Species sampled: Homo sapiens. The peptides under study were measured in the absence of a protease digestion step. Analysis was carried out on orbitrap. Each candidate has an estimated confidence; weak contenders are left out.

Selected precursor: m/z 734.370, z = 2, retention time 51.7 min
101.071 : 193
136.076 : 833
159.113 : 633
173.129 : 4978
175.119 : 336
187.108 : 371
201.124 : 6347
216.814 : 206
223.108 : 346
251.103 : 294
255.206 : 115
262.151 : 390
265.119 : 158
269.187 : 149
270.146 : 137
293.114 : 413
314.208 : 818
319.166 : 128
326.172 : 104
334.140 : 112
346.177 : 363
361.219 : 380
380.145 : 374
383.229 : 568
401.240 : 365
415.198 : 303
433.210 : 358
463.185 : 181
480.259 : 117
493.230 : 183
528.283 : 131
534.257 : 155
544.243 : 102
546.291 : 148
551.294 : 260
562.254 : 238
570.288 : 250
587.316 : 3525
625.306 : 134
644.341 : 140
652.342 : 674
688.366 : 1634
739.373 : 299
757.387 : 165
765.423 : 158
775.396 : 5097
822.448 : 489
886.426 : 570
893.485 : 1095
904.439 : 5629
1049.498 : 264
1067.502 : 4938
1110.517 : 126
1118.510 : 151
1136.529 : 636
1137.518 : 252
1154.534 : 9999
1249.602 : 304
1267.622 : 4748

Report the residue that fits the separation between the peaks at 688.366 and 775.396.
The gap equals 87.030 and corresponds to serine (S), which has a residue mass of 87.032.

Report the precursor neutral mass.
Subtract 1.00728 from the m/z and multiply the result by 2: 1466.725 Da.

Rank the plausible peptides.
TVISYESTPEVSR - 99%

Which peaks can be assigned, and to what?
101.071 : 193 [n/a]
136.076 : 833 [immonium Y]
159.113 : 633 [int. VS-28]
173.129 : 4978 [a2]
175.119 : 336 [y1]
187.108 : 371 [int. VS]
201.124 : 6347 [b2]
216.814 : 206 [n/a]
223.108 : 346 [int. SY-28]
251.103 : 294 [int. SY]
255.206 : 115 [n/a]
262.151 : 390 [y2]
265.119 : 158 [int. YE-28]
269.187 : 149 [n/a]
270.146 : 137 [n/a]
293.114 : 413 [int. YE]
314.208 : 818 [b3]
319.166 : 128 [n/a]
326.172 : 104 [int. PEV]
334.140 : 112 [n/a]
346.177 : 363 [n/a]
361.219 : 380 [y3]
380.145 : 374 [int. SYE]
383.229 : 568 [b4-18]
401.240 : 365 [b4]
415.198 : 303 [n/a]
433.210 : 358 [n/a]
463.185 : 181 [n/a]
480.259 : 117 [n/a]
493.230 : 183 [int. ISYE]
528.283 : 131 [n/a]
534.257 : 155 [y9^2]
544.243 : 102 [n/a]
546.291 : 148 [b5-18]
551.294 : 260 [n/a]
562.254 : 238 [n/a]
570.288 : 250 [y5-17]
587.316 : 3525 [y5]
625.306 : 134 [y11-18^2]
644.341 : 140 [n/a]
652.342 : 674 [n/a]
688.366 : 1634 [y6]
739.373 : 299 [n/a]
757.387 : 165 [y7-18]
765.423 : 158 [n/a]
775.396 : 5097 [y7]
822.448 : 489 [n/a]
886.426 : 570 [y8-18]
893.485 : 1095 [n/a]
904.439 : 5629 [y8]
1049.498 : 264 [y9-18]
1067.502 : 4938 [y9]
1110.517 : 126 [n/a]
1118.510 : 151 [n/a]
1136.529 : 636 [y10-18]
1137.518 : 252 [y10-17]
1154.534 : 9999 [y10]
1249.602 : 304 [y11-18]
1267.622 : 4748 [y11]

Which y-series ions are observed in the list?
y1, y2, y3, y5, y6, y7, y8, y9, y10 and y11.

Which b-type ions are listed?
b2, b3 and b4.

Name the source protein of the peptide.
Pleckstrin homology domain-containing family A member 5 (PLEKHA5, Q9HAU0), residues 1067 to 1079.

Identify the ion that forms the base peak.
m/z 1154.534 is identified as y10, representing the last 10 residues (SYESTPEVSR), charge 1+.